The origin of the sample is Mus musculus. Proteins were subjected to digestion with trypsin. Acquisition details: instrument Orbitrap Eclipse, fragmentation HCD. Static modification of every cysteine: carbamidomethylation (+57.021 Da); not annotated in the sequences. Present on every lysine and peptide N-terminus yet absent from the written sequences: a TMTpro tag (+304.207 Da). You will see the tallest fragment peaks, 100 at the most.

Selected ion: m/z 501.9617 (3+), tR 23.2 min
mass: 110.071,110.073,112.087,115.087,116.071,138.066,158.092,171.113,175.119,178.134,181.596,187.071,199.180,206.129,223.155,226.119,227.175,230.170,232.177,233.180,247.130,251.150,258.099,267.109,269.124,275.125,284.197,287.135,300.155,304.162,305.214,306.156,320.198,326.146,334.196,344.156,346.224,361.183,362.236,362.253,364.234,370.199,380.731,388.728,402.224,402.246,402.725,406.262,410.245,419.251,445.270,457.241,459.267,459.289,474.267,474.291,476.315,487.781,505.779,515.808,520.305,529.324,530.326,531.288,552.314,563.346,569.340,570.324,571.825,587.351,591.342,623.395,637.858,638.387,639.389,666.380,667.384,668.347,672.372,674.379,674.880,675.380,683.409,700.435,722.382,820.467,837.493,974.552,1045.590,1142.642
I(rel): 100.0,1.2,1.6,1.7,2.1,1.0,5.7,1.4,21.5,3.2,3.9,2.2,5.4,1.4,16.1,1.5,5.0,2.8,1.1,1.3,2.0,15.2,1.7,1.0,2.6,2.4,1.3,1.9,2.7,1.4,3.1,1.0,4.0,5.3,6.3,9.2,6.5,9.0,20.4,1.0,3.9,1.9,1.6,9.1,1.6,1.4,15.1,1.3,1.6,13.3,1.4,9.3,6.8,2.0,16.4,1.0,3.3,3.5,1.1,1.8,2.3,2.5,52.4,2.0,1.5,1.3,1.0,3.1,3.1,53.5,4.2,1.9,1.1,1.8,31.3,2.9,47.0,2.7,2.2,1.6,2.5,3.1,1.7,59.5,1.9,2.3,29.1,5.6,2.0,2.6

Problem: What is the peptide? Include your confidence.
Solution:
1. GPAHHLLLGER | secure

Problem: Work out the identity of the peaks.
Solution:
110.071: H immonium
700.435: y6
587.351: y5
530.326: b3
667.384: b4
639.389: a4
837.493: y7
175.119: y1
362.236: b1
474.267: y4
223.155: internal-HL-CO
251.150: internal-HL
402.725: b5^2
419.251: y7^2
457.241: y4-NH3
344.156: y3-NH3
361.183: y3
459.267: b6^2
334.196: b4^2
158.092: y1-NH3
974.552: y8
199.180: internal-LL-CO
227.175: internal-LL
364.234: internal-HLL
487.781: y8^2
305.214: whole tag
570.324: y5-NH3
571.825: y10^2
300.155: internal-LGE
1142.642: y10
275.125: internal-HH
820.467: y7-NH3
187.071: internal-GE
247.130: internal-HH-CO
1045.590: y9
459.289: b2
287.135: y2-NH3
515.808: b7^2
683.409: y6-NH3
410.245: y7-H2O^2
112.087: R-NH3 immonium
304.162: y2
171.113: internal-LG
284.197: internal-LLG
563.346: b8-H2O^2
306.156: internal-PAH
569.340: y5-H2O

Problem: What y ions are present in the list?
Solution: y1, y2, y3, y4, y5, y6, y7, y8, y9 and y10.

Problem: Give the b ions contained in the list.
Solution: b1, b2, b3, b4, b5, b6 and b7.

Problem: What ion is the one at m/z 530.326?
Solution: What appears at m/z 530.326 is b3, namely the first 3 residues (GPA), charge 1+.

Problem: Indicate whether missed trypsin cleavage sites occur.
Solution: No missed cleavages.